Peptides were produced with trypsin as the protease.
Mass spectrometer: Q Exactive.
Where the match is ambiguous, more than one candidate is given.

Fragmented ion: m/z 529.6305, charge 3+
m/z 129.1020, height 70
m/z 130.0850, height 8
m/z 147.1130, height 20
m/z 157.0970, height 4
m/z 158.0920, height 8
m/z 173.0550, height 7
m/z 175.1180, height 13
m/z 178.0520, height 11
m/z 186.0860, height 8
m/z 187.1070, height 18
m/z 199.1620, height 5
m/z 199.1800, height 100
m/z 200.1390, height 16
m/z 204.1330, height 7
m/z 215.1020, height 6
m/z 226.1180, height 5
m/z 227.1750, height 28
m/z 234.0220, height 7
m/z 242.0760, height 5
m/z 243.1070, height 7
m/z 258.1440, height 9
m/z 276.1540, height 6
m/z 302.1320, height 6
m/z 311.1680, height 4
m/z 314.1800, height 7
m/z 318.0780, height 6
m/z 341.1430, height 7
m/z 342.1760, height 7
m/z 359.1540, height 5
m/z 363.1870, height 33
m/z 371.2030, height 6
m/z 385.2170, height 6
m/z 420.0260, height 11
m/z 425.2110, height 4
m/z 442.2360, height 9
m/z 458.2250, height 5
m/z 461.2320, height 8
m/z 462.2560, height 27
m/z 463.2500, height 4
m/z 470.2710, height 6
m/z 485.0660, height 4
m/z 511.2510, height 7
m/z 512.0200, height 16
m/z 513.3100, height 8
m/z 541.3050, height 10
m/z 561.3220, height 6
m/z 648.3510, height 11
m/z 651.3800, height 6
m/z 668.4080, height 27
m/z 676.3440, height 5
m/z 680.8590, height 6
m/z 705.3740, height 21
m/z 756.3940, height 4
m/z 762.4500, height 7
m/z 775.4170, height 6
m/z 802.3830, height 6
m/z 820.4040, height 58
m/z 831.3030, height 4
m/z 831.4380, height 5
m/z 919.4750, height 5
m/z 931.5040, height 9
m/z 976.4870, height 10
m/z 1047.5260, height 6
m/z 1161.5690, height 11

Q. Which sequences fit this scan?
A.
- LIAKNAGVN[Deamidated]GSVVSEK (prob. 99%)

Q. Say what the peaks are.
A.
- a2, 199.1800
- y1-H2O, 129.1020
- y8, 820.4040
- y3, 363.1870
- b2, 227.1750
- y4, 462.2560
- b7, 668.4080
- y7, 705.3740
- y1, 147.1130
- internal SV, 187.1070
- internal AK, 200.1390
- y6, 648.3510
- y12, 1161.5690
- y10, 976.4870
- y2-H2O, 258.1440
- y1-NH3, 130.0850
- internal NA-CO, 158.0920
- internal NA, 186.0860
- internal AKN, 314.1800
- internal N[Deamidated]G, 173.0550
- internal NAG, 243.1070
- internal NAGV, 342.1760
- b7-NH3, 651.3800
- internal VN[Deamidated], 215.1020
- internal KNAG, 371.2030
- y14++, 680.8590
- y5, 561.3220
- y11, 1047.5260
- y8-H2O, 802.3830
- b10++, 470.2710
- internal AKNA, 385.2170
- y2, 276.1540
- internal VN[Deamidated]GS, 359.1540
- y9, 919.4750
- internal GV, 157.0970

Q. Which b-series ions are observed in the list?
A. b2, b7 and b10.

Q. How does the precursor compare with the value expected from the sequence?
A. Theory gives m/z 529.6298; the error is then +1.3 ppm.

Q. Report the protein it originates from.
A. Chaperonin 60 subunit beta 1, chloroplastic (CPN60B1, P21240), residues 509 to 524 (shared; other genes: 8).